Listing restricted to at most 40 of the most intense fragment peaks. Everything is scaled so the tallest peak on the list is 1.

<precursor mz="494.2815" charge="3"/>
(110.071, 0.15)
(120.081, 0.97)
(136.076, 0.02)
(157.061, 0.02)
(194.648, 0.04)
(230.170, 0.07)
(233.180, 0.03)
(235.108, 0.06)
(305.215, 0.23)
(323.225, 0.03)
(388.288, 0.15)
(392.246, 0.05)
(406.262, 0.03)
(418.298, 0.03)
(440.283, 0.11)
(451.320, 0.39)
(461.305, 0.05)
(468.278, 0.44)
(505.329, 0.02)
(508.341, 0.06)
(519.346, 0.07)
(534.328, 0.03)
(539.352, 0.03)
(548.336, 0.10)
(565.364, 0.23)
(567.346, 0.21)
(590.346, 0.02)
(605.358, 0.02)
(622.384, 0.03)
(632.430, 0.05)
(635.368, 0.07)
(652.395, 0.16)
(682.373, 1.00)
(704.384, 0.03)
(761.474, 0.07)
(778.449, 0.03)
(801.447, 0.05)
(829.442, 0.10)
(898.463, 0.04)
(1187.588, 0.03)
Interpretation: (tmtpro)-YVDFSNK(tmtpro), very high
Molecular formula: C56[13C]14H107N11[15N]4O19 | Calculated mass: 1479.8219 Da | Error: +0.5 ppm | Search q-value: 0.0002 | Observed mass: 1479.823 Da
Peak identities:
(110.071, 0.15) "n/a"
(120.081, 0.97) "F immonium"
(136.076, 0.02) "Y immonium"
(157.061, 0.02) "n/a"
(194.648, 0.04) "n/a"
(230.170, 0.07) "n/a"
(233.180, 0.03) "n/a"
(235.108, 0.06) "internal FS"
(305.215, 0.23) "tag ion"
(323.225, 0.03) "n/a"
(388.288, 0.15) "n/a"
(392.246, 0.05) "n/a"
(406.262, 0.03) "n/a"
(418.298, 0.03) "n/a"
(440.283, 0.11) "a1+"
(451.320, 0.39) "y1+"
(461.305, 0.05) "n/a"
(468.278, 0.44) "b1+"
(505.329, 0.02) "n/a"
(508.341, 0.06) "n/a"
(519.346, 0.07) "n/a"
(534.328, 0.03) "n/a"
(539.352, 0.03) "a2+"
(548.336, 0.10) "y2-NH3+"
(565.364, 0.23) "y2+"
(567.346, 0.21) "b2+"
(590.346, 0.02) "n/a"
(605.358, 0.02) "n/a"
(622.384, 0.03) "n/a"
(632.430, 0.05) "n/a"
(635.368, 0.07) "y3-NH3+"
(652.395, 0.16) "y3+"
(682.373, 1.00) "b3+"
(704.384, 0.03) "n/a"
(761.474, 0.07) "n/a"
(778.449, 0.03) "n/a"
(801.447, 0.05) "a4+"
(829.442, 0.10) "b4+"
(898.463, 0.04) "b5-H2O+"
(1187.588, 0.03) "n/a"

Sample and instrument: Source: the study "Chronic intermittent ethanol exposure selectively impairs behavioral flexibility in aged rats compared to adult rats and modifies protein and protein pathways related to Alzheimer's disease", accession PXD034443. Taxonomy: Rattus norvegicus. Recorded for this sample: material: hippocampus; time: aged (70 weeks old at start); tmt mix: ethanol gavage and water gavage rats; fraction: 9. The proteins had been digested by trypsin. Which instrument? Q Exactive HF.